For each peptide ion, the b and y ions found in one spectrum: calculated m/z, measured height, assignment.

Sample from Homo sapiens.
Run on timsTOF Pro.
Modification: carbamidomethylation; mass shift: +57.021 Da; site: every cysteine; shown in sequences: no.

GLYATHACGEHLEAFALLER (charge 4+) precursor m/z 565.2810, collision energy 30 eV
peak_mz:304.1616 | I:53.4 | ion:y2
peak_mz:334.1761 | I:30.1 | ion:b3
peak_mz:405.2133 | I:57.7 | ion:b4
peak_mz:417.2456 | I:100.0 | ion:y3
peak_mz:530.3297 | I:54.6 | ion:y4
peak_mz:599.2589 | I:31.3 | ion:b11++
peak_mz:599.8326 | I:16.6 | ion:y10++
peak_mz:601.3668 | I:85.3 | ion:y5
peak_mz:643.3198 | I:50.9 | ion:b6
peak_mz:655.8010 | I:45.4 | ion:b12++
peak_mz:692.8646 | I:33.7 | ion:y12++
peak_mz:720.3223 | I:62.6 | ion:b13++
peak_mz:748.4352 | I:44.8 | ion:y6
peak_mz:755.8408 | I:30.1 | ion:b14++
peak_mz:772.8799 | I:46.0 | ion:y13++
peak_mz:808.3985 | I:50.3 | ion:y14++
peak_mz:819.4723 | I:87.1 | ion:y7
peak_mz:829.3750 | I:33.1 | ion:b15++
peak_mz:864.8936 | I:19.0 | ion:b16++
peak_mz:874.3876 | I:19.6 | ion:b8
peak_mz:876.9279 | I:52.8 | ion:y15++
peak_mz:927.4518 | I:31.3 | ion:y16++
peak_mz:948.5149 | I:65.0 | ion:y8
peak_mz:1060.4517 | I:14.1 | ion:b10
peak_mz:1061.5990 | I:38.0 | ion:y9

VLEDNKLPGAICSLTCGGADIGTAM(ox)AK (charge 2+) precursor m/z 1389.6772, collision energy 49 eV
peak_mz:571.2722 | I:32.3 | ion:b5
peak_mz:594.2916 | I:100.0 | ion:y6
peak_mz:707.3756 | I:41.2 | ion:y7
peak_mz:812.4512 | I:42.7 | ion:b7
peak_mz:1037.5626 | I:52.9 | ion:b10
peak_mz:1167.5133 | I:73.5 | ion:y12
peak_mz:1268.5609 | I:79.4 | ion:y13
peak_mz:1510.7933 | I:38.2 | ion:b14

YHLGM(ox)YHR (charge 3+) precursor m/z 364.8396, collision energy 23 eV
peak_mz:301.1295 | I:100.0 | ion:b2
peak_mz:311.6419 | I:47.2 | ion:y4++
peak_mz:312.1779 | I:68.3 | ion:y2
peak_mz:396.6947 | I:5.6 | ion:y6++
peak_mz:414.2136 | I:33.3 | ion:b3
peak_mz:465.2242 | I:41.1 | ion:y7++
peak_mz:471.2350 | I:36.1 | ion:b4
peak_mz:475.2412 | I:55.0 | ion:y3
peak_mz:618.2704 | I:5.6 | ion:b5
peak_mz:622.2766 | I:26.1 | ion:y4
peak_mz:679.2980 | I:30.0 | ion:y5
peak_mz:792.3821 | I:22.8 | ion:y6

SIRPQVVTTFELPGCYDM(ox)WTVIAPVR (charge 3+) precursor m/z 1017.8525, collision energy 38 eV
peak_mz:357.2245 | I:31.5 | ion:b3
peak_mz:371.2401 | I:100.0 | ion:y3
peak_mz:442.2773 | I:89.1 | ion:y4
peak_mz:491.7876 | I:21.2 | ion:b9++
peak_mz:544.7997 | I:23.4 | ion:y9++
peak_mz:555.3613 | I:87.0 | ion:y5
peak_mz:565.3218 | I:48.4 | ion:b10++
peak_mz:582.3358 | I:29.3 | ion:b5
peak_mz:602.3132 | I:41.3 | ion:y10++
peak_mz:629.8431 | I:59.2 | ion:b11++
peak_mz:654.4297 | I:42.4 | ion:y6
peak_mz:681.4042 | I:46.7 | ion:b6
peak_mz:686.3852 | I:73.9 | ion:b12++
peak_mz:734.9116 | I:21.7 | ion:b13++
peak_mz:755.4774 | I:25.0 | ion:y7
peak_mz:763.8602 | I:29.3 | ion:y12++
peak_mz:780.4727 | I:27.2 | ion:b7
peak_mz:840.8973 | I:65.2 | ion:y14++
peak_mz:843.4376 | I:23.4 | ion:b15++
peak_mz:881.5203 | I:6.0 | ion:b8
peak_mz:897.4393 | I:23.4 | ion:y15++
peak_mz:941.5567 | I:22.8 | ion:y8
peak_mz:982.4827 | I:25.0 | ion:b17++
peak_mz:982.5680 | I:13.0 | ion:b9
peak_mz:1035.4948 | I:44.6 | ion:y17++
peak_mz:1056.0005 | I:28.3 | ion:b18++
peak_mz:1088.5922 | I:25.5 | ion:y9
peak_mz:1129.6365 | I:15.2 | ion:b10
peak_mz:1149.0402 | I:33.2 | ion:b19++
peak_mz:1199.5640 | I:32.1 | ion:b20++
peak_mz:1203.6190 | I:27.2 | ion:y10
peak_mz:1249.0981 | I:51.6 | ion:b21++
peak_mz:1258.6790 | I:20.7 | ion:b11
peak_mz:1305.6401 | I:5.4 | ion:b22++
peak_mz:1341.1587 | I:16.8 | ion:b23++
peak_mz:1348.1666 | I:14.7 | ion:y23++
peak_mz:1371.7631 | I:35.9 | ion:b12
peak_mz:1389.6852 | I:6.0 | ion:b24++
peak_mz:1680.7872 | I:16.8 | ion:y14

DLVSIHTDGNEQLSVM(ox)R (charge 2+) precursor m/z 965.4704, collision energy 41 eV
peak_mz:229.1183 | I:100.0 | ion:b2
peak_mz:328.1867 | I:52.3 | ion:b3
peak_mz:415.2187 | I:73.2 | ion:b4
peak_mz:421.2228 | I:54.6 | ion:y3
peak_mz:508.2548 | I:59.3 | ion:y4
peak_mz:528.3028 | I:23.3 | ion:b5
peak_mz:621.3389 | I:52.3 | ion:y5
peak_mz:665.3617 | I:91.8 | ion:b6
peak_mz:749.3975 | I:11.6 | ion:y6
peak_mz:766.4094 | I:77.9 | ion:b7
peak_mz:881.4363 | I:47.7 | ion:b8
peak_mz:1049.5044 | I:24.4 | ion:y9
peak_mz:1164.5314 | I:45.3 | ion:y10
peak_mz:1265.5791 | I:44.2 | ion:y11
peak_mz:1309.6019 | I:51.2 | ion:b12
peak_mz:1402.6379 | I:27.9 | ion:y12

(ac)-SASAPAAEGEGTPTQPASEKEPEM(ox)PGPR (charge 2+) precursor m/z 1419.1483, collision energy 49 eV
peak_mz:359.1561 | I:60.3 | ion:b4
peak_mz:426.2459 | I:57.7 | ion:y4
peak_mz:527.2460 | I:33.3 | ion:b6
peak_mz:573.2814 | I:25.6 | ion:y5
peak_mz:784.3472 | I:12.8 | ion:b9
peak_mz:928.4193 | I:15.4 | ion:y8
peak_mz:1269.5593 | I:100.0 | ion:b14

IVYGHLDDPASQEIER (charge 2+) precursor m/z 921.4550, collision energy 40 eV
peak_mz:304.1616 | I:61.2 | ion:y2
peak_mz:376.2231 | I:41.7 | ion:b3
peak_mz:417.2456 | I:69.9 | ion:y3
peak_mz:546.2882 | I:19.4 | ion:y4
peak_mz:570.3035 | I:36.9 | ion:b5
peak_mz:674.3468 | I:55.3 | ion:y5
peak_mz:683.3875 | I:46.6 | ion:b6
peak_mz:761.3788 | I:52.4 | ion:y6
peak_mz:798.4145 | I:63.1 | ion:b7
peak_mz:913.4414 | I:82.5 | ion:b8
peak_mz:929.4687 | I:100.0 | ion:y8
peak_mz:1044.4956 | I:20.4 | ion:y9
peak_mz:1159.5226 | I:26.2 | ion:y10
peak_mz:1168.5634 | I:37.9 | ion:b11
peak_mz:1272.6067 | I:46.6 | ion:y11
peak_mz:1629.7504 | I:41.7 | ion:y14

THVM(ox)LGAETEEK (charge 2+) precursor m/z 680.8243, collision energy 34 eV
peak_mz:239.1139 | I:63.5 | ion:b2
peak_mz:276.1554 | I:51.9 | ion:y2
peak_mz:338.1823 | I:95.2 | ion:b3
peak_mz:405.1980 | I:100.0 | ion:y3
peak_mz:485.2177 | I:46.1 | ion:b4
peak_mz:506.2457 | I:11.5 | ion:y4
peak_mz:598.3018 | I:77.9 | ion:b5
peak_mz:655.3232 | I:29.8 | ion:b6
peak_mz:706.3254 | I:47.1 | ion:y6
peak_mz:726.3604 | I:51.0 | ion:b7
peak_mz:763.3469 | I:59.6 | ion:y7
peak_mz:855.4029 | I:59.6 | ion:b8
peak_mz:876.4309 | I:62.5 | ion:y8
peak_mz:956.4506 | I:27.9 | ion:b9
peak_mz:1023.4663 | I:64.4 | ion:y9
peak_mz:1085.4932 | I:35.6 | ion:b10
peak_mz:1122.5347 | I:32.7 | ion:y10

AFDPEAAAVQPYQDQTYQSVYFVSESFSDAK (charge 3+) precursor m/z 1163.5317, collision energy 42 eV
peak_mz:333.1768 | I:75.5 | ion:y3
peak_mz:334.1397 | I:44.7 | ion:b3
peak_mz:420.2089 | I:69.1 | ion:y4
peak_mz:560.2351 | I:84.0 | ion:b5
peak_mz:567.2773 | I:53.2 | ion:y5
peak_mz:631.2722 | I:11.7 | ion:b6
peak_mz:640.2957 | I:11.7 | ion:y11++
peak_mz:654.3093 | I:89.4 | ion:y6
peak_mz:702.3093 | I:63.8 | ion:b7
peak_mz:773.3464 | I:57.5 | ion:b8
peak_mz:783.3519 | I:47.9 | ion:y7
peak_mz:797.3752 | I:84.0 | ion:y14++
peak_mz:870.3840 | I:52.1 | ion:y8
peak_mz:872.4149 | I:100.0 | ion:b9
peak_mz:878.9069 | I:55.3 | ion:y15++
peak_mz:969.4524 | I:42.6 | ion:y9
peak_mz:1000.4734 | I:71.3 | ion:b10
peak_mz:1097.5262 | I:53.2 | ion:b11
peak_mz:1115.0028 | I:50.0 | ion:y19++
peak_mz:1116.5208 | I:52.1 | ion:y10
peak_mz:1245.0608 | I:44.7 | ion:y21++
peak_mz:1260.5895 | I:46.8 | ion:b12
peak_mz:1279.5841 | I:10.6 | ion:y11
peak_mz:1309.0901 | I:41.5 | ion:y22++
peak_mz:1358.6243 | I:58.5 | ion:y23++
peak_mz:1394.1428 | I:29.8 | ion:y24++
peak_mz:1429.6614 | I:54.2 | ion:y25++
peak_mz:1465.6846 | I:25.5 | ion:y13